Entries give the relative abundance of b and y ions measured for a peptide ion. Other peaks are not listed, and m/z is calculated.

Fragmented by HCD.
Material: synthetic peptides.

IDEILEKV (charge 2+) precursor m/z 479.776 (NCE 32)
118.086|0.14 y1+
229.118|0.75 b2+
246.181|0.79 y2+
358.161|0.90 b3+
375.224|0.34 y3+
423.234|0.19 y7++
471.245|0.32 b4+
488.308|0.52 y4+
601.392|0.24 y5+
730.435|0.45 y6+
845.461|1.00 y7+

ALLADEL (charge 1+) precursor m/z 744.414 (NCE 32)
185.128|1.00 b2+
261.145|0.09 y2+
298.213|0.91 b3+
369.250|0.15 b4+
376.171|0.09 y3+
447.209|0.08 y4+
484.277|0.11 b5+
560.293|0.07 y5+
613.319|0.04 b6+

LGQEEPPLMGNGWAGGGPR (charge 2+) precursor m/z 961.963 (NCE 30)
299.171|0.14 b3+
428.214|0.08 b4+
443.236|0.08 y5+
514.273|0.05 y6+
557.257|0.05 b5+
635.311|0.10 y13++
654.309|0.02 b6+
683.838|1.00 y14++
700.353|0.03 y7+
757.374|0.09 y8+
864.446|0.03 b8+
871.417|0.04 y9+
928.438|0.28 y10+
995.487|0.03 b9+
1059.479|0.17 y11+
1172.563|0.07 y12+
1269.616|0.18 y13+
1366.668|0.65 y14+
1495.711|0.04 y15+
1624.754|0.01 y16+

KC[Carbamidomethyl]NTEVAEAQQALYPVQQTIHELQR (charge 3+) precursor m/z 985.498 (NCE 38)
175.119|0.70 y1+
289.133|0.11 b2+
303.178|0.10 y2+
402.189|0.13 b7++
416.262|0.35 y3+
466.711|0.29 b8++
502.229|0.24 b9++
545.304|0.23 y4+
566.259|0.08 b10++
630.288|0.08 b11++
633.266|0.24 b5+
665.806|0.20 b12++
674.870|0.14 y11++
682.363|0.62 y5+
732.334|0.60 b6+
795.447|0.30 y6+
803.372|0.44 b7+
896.495|0.36 y7+
932.414|0.62 b8+
1003.451|0.39 b9+
1024.553|0.43 y8+
1131.510|0.28 b10+
1152.612|0.37 y9+
1251.680|0.19 y10+
1348.733|1.00 y11+